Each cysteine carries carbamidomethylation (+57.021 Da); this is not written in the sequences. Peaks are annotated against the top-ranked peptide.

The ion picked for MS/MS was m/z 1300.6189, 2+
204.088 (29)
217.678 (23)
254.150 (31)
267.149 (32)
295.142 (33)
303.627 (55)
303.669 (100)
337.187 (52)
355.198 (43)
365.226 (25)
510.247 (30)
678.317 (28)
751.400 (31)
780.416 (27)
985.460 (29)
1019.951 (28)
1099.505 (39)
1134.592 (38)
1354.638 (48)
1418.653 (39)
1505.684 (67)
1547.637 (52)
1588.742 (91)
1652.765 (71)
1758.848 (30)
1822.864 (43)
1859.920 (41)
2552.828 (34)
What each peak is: y4 = 510.247, y6 = 751.400, y8 = 985.460, y9 = 1099.505, y12 = 1418.653, y13 = 1505.684, y14 = 1652.765, y16 = 1822.864, b2 = 295.142, y16-CH4SO = 1758.848, a2 = 267.149, int. GPV = 254.150, int. GPVT = 355.198
Candidate: FFEGPVTGIFSGYVNSM(ox)LQEYAK
Confidence in the match: 90%
Mass error: -2.8 ppm | Explained intensity: 44% | Source protein: Exportin-2 (CSE1L, P55060) | Taxon: Homo sapiens | Neutral mass: 2599.223 Da

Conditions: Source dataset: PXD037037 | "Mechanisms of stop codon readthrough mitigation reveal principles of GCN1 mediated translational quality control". Organisms in this study: Caenorhabditis elegans and Homo sapiens. enzyme=trypsin. Fragment spectra were generated by HCD and measured on Q Exactive HF.